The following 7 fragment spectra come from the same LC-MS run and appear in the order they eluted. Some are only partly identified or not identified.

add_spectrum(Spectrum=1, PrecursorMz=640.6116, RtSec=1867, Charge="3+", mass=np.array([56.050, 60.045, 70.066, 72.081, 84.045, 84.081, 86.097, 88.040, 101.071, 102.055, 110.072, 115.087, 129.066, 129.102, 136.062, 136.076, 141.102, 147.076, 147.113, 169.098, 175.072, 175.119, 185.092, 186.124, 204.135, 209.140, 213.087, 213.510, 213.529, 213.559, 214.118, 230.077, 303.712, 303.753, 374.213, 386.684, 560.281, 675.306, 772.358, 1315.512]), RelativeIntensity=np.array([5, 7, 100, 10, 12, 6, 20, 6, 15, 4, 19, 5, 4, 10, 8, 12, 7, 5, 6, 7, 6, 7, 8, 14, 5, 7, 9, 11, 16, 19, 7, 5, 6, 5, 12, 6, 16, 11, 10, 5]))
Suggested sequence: SSDAYHMTSPAPDGEGAAR
Assignment confidence: 90%
Competing matches: none found
Intensity explained: 63%
Matched peaks: 60.045 is a1, 70.066 is Imm-P, 84.045 is Imm-E-H2O, 88.040 is Imm-D, 101.071 is internal GA-CO, 102.055 is Imm-E, 110.072 is Imm-H, 129.066 is internal GA, 136.076 is Imm-Y, 141.102 is internal PA-CO, 147.076 is a2, 169.098 is internal PA, 175.072 is b2, 175.119 is y1, 185.092 is internal SP, 213.087 is internal PD, 374.213 is y4, 386.684 is y8++, 560.281 is y6, 675.306 is y7, 772.358 is y8

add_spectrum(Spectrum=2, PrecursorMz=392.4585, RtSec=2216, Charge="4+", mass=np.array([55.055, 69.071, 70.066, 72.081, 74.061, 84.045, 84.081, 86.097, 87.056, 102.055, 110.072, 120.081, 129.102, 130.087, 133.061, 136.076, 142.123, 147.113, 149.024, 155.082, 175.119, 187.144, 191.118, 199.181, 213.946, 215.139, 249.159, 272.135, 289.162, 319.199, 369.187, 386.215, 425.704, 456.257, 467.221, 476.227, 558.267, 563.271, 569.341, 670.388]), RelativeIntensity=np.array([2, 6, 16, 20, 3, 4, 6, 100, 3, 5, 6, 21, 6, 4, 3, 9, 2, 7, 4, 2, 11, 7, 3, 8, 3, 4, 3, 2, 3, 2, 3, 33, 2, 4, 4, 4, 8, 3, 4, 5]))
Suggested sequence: N(deam)GRPHFGTTVIPNR
Assignment confidence: 60%
Competing matches: something unlisted, 40%
Matched peaks: 70.066 is Imm-P, 72.081 is Imm-V, 74.061 is Imm-T, 86.097 is Imm-L/I, 87.056 is Imm-N, 110.072 is Imm-H, 120.081 is Imm-F, 175.119 is y1, 272.135 is y2-NH3, 289.162 is y2, 369.187 is y3-NH3, 386.215 is y3, 425.704 is b8-H2O++, 476.227 is b9-H2O++, 563.271 is b5

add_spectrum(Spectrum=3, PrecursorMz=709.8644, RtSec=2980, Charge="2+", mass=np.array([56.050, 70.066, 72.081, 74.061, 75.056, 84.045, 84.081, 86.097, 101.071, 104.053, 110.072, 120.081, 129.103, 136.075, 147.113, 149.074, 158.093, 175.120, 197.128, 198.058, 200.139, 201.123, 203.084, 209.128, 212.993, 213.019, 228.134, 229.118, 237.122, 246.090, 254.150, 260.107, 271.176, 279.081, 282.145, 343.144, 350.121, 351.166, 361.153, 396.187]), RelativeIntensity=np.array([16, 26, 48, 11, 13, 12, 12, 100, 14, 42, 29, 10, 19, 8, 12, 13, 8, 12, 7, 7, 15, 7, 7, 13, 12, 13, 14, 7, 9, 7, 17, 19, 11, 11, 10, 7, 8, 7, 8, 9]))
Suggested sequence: not identified

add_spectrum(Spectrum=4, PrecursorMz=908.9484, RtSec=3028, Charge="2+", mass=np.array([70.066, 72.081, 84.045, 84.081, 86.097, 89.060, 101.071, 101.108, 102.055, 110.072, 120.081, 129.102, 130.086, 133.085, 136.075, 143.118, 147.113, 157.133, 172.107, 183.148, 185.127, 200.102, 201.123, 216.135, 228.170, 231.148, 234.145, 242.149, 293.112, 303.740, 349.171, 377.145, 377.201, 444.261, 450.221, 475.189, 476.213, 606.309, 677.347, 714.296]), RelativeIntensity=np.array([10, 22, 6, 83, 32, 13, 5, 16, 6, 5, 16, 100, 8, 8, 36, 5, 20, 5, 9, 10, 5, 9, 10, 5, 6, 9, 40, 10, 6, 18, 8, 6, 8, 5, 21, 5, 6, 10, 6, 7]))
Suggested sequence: KVFNDVYSWAGVTDSK via the M+1 peak
Assignment confidence: 85%
Competing matches: something unlisted, 15%
Intensity explained: 66%
Organism: Fructobacillus tropaeoli
Matched peaks: 72.081 is Imm-V, 84.081 is Imm-K-NH3, 101.108 is a1, 120.081 is Imm-F, 129.102 is y1-H2O, 130.086 is y1-NH3, 136.075 is Imm-Y, 147.113 is y1, 216.135 is y2-H2O, 228.170 is b2, 234.145 is y2, 349.171 is y3, 377.145 is internal FND, 450.221 is y4, 476.213 is internal VFND, 606.309 is y6, 677.347 is y7

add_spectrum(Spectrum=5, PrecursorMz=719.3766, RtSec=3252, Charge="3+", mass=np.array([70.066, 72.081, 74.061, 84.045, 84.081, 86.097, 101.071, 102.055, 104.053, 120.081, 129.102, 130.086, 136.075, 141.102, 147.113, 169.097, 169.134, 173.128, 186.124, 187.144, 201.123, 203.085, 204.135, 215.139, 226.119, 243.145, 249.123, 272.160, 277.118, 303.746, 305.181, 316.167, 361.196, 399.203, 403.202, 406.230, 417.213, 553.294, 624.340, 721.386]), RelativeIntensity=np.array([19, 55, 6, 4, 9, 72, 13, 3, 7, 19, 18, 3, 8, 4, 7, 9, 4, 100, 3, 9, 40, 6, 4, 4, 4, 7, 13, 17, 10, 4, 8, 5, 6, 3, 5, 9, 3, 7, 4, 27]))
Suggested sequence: TVAMINKYEDGVIPAFTTGK via the M+1 peak
Assignment confidence: 99%
Competing matches: none found
Intensity explained: 91%
Organism: Fructobacillus tropaeoli
Matched peaks: 70.066 is Imm-P, 72.081 is Imm-V, 74.061 is y1++, 84.045 is Imm-E-H2O, 84.081 is Imm-K-NH3, 86.097 is Imm-L/I, 102.055 is Imm-E, 104.053 is Imm-M, 120.081 is Imm-F, 129.102 is y1-H2O, 130.086 is y1-NH3, 136.075 is Imm-Y, 141.102 is internal PA-CO, 147.113 is y1, 169.097 is internal PA, 173.128 is a2, 186.124 is y2-H2O, 201.123 is b2, 203.085 is internal AM, 204.135 is y2, 243.145 is internal NK, 249.123 is internal FT, 272.160 is b3, 305.181 is y3, 316.167 is internal AMI, 361.196 is y7++, 403.202 is b4, 406.230 is y4, 417.213 is internal PAFT, 553.294 is y5, 624.340 is y6, 721.386 is y7

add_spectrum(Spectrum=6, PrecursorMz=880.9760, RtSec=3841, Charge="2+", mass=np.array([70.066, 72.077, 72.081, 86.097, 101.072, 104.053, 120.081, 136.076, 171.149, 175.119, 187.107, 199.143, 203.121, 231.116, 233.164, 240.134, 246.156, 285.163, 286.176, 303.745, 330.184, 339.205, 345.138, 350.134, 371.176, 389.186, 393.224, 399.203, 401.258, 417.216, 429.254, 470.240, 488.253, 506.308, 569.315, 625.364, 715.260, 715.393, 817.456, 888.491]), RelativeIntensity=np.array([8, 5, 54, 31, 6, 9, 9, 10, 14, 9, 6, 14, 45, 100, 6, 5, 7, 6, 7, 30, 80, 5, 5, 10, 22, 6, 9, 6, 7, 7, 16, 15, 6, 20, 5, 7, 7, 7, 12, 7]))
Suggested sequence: MVVVSAGEVAPVDIFAR via the M+1 peak
Assignment confidence: 99%
Competing matches: none found
Intensity explained: 74%
Matched peaks: 70.066 is Imm-P, 72.081 is Imm-V, 86.097 is Imm-L/I, 104.053 is Imm-M, 120.081 is Imm-F, 171.149 is internal VV-CO, 175.119 is y1, 187.107 is internal VS, 199.143 is internal VV, 203.121 is a2, 231.116 is b2, 246.156 is y2, 286.176 is internal VVS, 330.184 is b3, 345.138 is internal SAGE, 393.224 is y3, 401.258 is a4, 429.254 is b4, 506.308 is y4, 569.315 is b6-H2O, 817.456 is y7, 888.491 is y8

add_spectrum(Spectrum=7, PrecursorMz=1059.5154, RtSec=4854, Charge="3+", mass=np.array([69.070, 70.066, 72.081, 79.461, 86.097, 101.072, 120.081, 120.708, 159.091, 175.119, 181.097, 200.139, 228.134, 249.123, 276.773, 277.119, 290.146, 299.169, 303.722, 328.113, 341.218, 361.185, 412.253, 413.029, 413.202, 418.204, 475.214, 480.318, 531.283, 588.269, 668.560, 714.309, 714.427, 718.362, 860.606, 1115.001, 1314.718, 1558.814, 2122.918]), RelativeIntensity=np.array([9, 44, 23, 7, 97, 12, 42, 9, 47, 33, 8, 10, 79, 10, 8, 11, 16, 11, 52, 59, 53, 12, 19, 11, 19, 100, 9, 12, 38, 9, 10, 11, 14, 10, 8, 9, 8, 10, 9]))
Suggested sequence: INILAGGPTEFWPDDIFEQEGQWLGADR via the M+2 peak
Assignment confidence: 90%
Competing matches: none found
Intensity explained: 75%
Organism: Fructobacillus tropaeoli
Matched peaks: 70.066 is Imm-P, 86.097 is Imm-L/I, 101.072 is Imm-Q, 120.081 is Imm-F, 159.091 is Imm-W, 175.119 is y1, 181.097 is y3++, 200.139 is a2, 228.134 is b2, 249.123 is internal EF-CO, 277.119 is internal EF, 290.146 is y2, 299.169 is internal LAGG, 328.113 is internal PDD, 341.218 is b3, 361.185 is y3, 412.253 is internal NILA, 418.204 is y4, 475.214 is internal PTEF, 531.283 is y5, 588.269 is internal PDDIF

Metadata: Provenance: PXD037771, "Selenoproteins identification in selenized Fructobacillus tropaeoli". Derived from Fructobacillus tropaeoli. The digestion used trypsin. Acquisition: HCD on Q Exactive HF.